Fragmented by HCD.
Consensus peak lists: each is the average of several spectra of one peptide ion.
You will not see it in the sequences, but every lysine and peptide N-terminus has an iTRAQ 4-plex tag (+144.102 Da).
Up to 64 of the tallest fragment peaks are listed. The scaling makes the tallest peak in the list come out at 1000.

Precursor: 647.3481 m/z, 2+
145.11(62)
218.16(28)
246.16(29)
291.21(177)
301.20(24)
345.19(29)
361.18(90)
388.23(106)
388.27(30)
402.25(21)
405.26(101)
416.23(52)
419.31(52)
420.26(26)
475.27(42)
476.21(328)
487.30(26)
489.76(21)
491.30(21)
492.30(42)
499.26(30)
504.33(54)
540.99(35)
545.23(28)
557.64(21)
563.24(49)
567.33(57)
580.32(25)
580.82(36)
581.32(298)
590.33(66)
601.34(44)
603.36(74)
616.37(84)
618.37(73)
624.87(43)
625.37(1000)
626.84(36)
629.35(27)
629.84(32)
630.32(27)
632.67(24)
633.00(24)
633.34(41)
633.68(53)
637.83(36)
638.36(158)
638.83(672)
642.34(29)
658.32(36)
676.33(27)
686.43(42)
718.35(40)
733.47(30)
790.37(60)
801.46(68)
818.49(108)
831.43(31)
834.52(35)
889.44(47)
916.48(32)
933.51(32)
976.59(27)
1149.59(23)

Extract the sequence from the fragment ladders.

Since the precursor at m/z 647.3481 has charge 2+, its neutral mass is 1292.682 Da.

The y-ion series, read from the C-terminus, with a start of 19.018 (water plus a proton):
y2 405.26: +386.24 = perhaps K(+144.10) + N (order unknown)
y3 504.33: +99.07 = V
y4 618.37: +114.04 = N
y6 818.49: +200.12 = perhaps L/I + S, or T + V (order unknown)
y7 933.51: +115.02 = D
MH+ exceeds the last y ion by 360.18, corresponding to perhaps C + L/I, or D + T, or E + S, after taking off the terminal +144.10 (order unknown)

Starting from a proton (1.007), the b series reads from the N-terminus:
b1 246.16: +245.15 = T with the terminal +144.10
b2 361.18: +115.02 = D
b3 476.21: +115.03 = D
b4 563.24: +87.03 = S
b5 676.33: +113.09 = L/I
b6 790.37: +114.04 = N
b7 889.44: +99.07 = V
Last b -> MH+ - H2O (whole peptide): 386.24 = perhaps K(+144.10) + N (order unknown)

The steps fix TDDSLNV{386.24}, where a mass stands for residues that they leave open. Any L could be I.

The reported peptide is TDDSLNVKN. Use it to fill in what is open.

- K[iTRAQ4plex]N: calculated 386.240, observed 386.24
Calculated mass 1292.682 Da; observed 1292.682 Da.

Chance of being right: 99%
Peak labels:
- 405.26: y2
- 504.33: y3
- 618.37: y4
- 818.49: y6
- 933.51: y7
- 246.16: b1
- 361.18: b2
- 476.21: b3
- 563.24: b4
- 676.33: b5
- 790.37: b6
- 889.44: b7
- 581.32: b8(2+)
- 388.23: y2-17
- 487.30: y3-17
- 601.34: y4-17
- 801.46: y6-17
- 916.48: y7-17
- 545.23: b4-18
- 658.32: b5-18
- 218.16: a1
- 638.83: prec-17(2+)
- 145.11: cleaved tag